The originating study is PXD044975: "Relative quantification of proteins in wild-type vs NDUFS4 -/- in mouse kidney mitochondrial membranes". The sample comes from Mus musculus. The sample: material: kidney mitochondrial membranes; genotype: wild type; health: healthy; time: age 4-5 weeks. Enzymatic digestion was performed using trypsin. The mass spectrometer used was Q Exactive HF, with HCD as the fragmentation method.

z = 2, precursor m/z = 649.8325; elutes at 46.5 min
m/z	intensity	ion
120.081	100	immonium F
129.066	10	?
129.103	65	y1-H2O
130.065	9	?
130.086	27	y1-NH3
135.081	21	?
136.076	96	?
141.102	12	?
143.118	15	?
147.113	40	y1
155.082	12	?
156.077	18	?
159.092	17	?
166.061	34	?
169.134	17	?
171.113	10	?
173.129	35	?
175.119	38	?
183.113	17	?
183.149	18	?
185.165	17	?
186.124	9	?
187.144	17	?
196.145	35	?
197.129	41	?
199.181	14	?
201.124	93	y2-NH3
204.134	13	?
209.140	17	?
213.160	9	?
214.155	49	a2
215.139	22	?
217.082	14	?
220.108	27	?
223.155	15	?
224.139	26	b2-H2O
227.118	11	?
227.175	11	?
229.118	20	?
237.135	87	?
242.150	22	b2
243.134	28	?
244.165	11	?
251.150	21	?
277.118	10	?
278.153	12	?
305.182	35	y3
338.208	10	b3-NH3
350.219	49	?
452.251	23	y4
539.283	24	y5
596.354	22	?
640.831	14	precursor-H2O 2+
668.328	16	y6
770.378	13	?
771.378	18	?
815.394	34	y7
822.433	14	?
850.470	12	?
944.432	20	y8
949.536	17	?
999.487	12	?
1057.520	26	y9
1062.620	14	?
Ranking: {"QLLEFESFSAK": "near certain"}
Theoretical neutral mass: 1297.6554 Da
Error: -3.8 ppm
Share of listed intensity explained: 38%
Cleavages seen: 8 of 10
Protein's organism: Mus musculus
Neutral mass: 1297.650 Da
Probable second peptide in the scan: VHLVGIDIFTGK, 2+, precursor 649.88. Ions: y2 204.134, b2 237.135, b3 350.219, y8 850.470, y9 949.536, y10 1062.620